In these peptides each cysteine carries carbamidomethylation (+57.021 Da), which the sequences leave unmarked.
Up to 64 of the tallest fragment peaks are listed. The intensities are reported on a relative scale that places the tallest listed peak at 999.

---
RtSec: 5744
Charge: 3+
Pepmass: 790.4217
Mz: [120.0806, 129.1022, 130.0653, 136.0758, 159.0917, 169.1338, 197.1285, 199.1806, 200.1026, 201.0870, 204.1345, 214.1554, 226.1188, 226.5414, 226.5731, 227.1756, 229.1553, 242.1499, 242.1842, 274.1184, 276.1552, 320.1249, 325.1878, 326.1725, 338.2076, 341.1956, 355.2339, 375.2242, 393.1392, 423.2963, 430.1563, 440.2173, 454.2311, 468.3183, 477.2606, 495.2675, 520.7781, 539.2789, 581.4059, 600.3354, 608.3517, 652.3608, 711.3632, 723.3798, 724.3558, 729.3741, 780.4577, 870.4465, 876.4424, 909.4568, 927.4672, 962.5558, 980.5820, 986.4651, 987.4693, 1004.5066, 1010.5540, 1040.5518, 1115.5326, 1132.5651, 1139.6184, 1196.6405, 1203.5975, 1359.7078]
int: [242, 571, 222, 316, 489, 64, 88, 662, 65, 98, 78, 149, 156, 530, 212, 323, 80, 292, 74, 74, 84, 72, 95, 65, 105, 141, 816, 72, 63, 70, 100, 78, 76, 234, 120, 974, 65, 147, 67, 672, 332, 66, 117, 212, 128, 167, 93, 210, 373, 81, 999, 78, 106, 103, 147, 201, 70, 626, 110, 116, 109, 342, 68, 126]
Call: LIQLLAENDYGVIGFDLPGHGK (99%)
Molecular formula: C109H169N27O32
Monoisotopic mass: 2368.2427 Da
Cleavages seen: 15 of 21
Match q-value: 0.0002
Organism: Fervidobacterium changbaicum
Precursor neutral mass: 2368.243 Da
Residues whose order the peaks leave open: A6-D9, P18-G19, G21-K22
Explained peaks: 204.1345 (y_2), 341.1956 (y_3), 495.2675 (y_5), 608.3517 (y_6), 723.3798 (y_7), 870.4465 (y_8), 927.4672 (y_9), 1040.5518 (y_10), 520.7781 (y_10^2), 1139.6184 (y_11), 1196.6405 (y_12), 1359.7078 (y_13), 227.1756 (b_2), 355.2339 (b_3), 468.3183 (b_4), 581.4059 (b_5), 1010.5540 (b_9), 129.1022 (y_1-18), 909.4568 (y_9-18), 338.2076 (b_3-17), 199.1806 (a_2), 201.0870 (internal AE), 214.1554 (internal IQ-28), 242.1499 (internal IQ), 320.1249 (internal GFD), 326.1725 (internal DLP), 393.1392 (internal NDY), 430.1563 (internal AEND), 120.0806 (F immonium), 136.0758 (Y immonium)
Another precursor seems to contribute: IKPVENVLSWAQQFEPQVEK/3 at m/z 790.42, with 242.1842 (b_2), 276.1552 (y_2), 375.2242 (y_3), 600.3354 (y_5), 729.3741 (y_6), 780.4577 (b_7), 876.4424 (y_7), 980.5820 (b_9), 1004.5066 (y_8), 1132.5651 (y_9), 1203.5975 (y_10)

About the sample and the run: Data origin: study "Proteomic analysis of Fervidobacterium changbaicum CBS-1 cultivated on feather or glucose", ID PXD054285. The sample analysed here came from Fervidobacterium changbaicum. Experimental condition: strain: CBS-1; genome: CP026721. Protease: trypsin. The experiment used Orbitrap Exploris 480 as its mass spectrometer.